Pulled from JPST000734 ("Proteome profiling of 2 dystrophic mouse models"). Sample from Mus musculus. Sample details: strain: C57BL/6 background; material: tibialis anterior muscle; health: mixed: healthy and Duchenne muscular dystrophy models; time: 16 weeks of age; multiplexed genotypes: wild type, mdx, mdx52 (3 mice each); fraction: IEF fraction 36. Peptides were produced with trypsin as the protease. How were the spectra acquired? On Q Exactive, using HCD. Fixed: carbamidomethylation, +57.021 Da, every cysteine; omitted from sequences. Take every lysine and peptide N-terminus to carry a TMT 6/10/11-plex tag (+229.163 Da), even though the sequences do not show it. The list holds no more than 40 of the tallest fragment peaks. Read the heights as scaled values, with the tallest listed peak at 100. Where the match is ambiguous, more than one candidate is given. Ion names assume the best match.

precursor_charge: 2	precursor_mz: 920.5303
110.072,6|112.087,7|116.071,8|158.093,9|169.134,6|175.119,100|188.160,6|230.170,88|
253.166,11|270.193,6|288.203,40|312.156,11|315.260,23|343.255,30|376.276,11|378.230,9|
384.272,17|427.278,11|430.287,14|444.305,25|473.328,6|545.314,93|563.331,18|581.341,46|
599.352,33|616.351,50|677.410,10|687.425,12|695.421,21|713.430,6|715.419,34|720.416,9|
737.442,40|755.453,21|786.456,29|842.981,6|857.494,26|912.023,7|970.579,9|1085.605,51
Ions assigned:
ion	m/z
imm(R-NH3)	112.087
y1-NH3	158.093
y1	175.119
tag ion	230.170
LR internal	270.193
DPV internal	312.156
a1	315.260
b1	343.255
y3-NH3	427.278
b2	430.287
y3	444.305
b3	545.314
PVDLR internal	581.341
b4	616.351
a5	687.425
b5	715.419
y6-H2O	737.442
y6	755.453
b6	786.456
b7	857.494
precursor-NH3 2+	912.023
b8	970.579
b9	1085.605
Possible sequences:
1. ISDAVAALDPVDLRR (98%)
Modified residues: only the fixed ones | Chemical formula: C77[13C]4H139N22[15N]O25 | Precursor mass error: +2.4 ppm | Cleavages seen: 11 of 14 | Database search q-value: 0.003 | Protein: Myomesin 2 (Myom2, Q14BI5) | Location: 471-485 | Precursor neutral mass: 1839.046 Da | Residues whose order the peaks leave open: P10-D12, L13-R14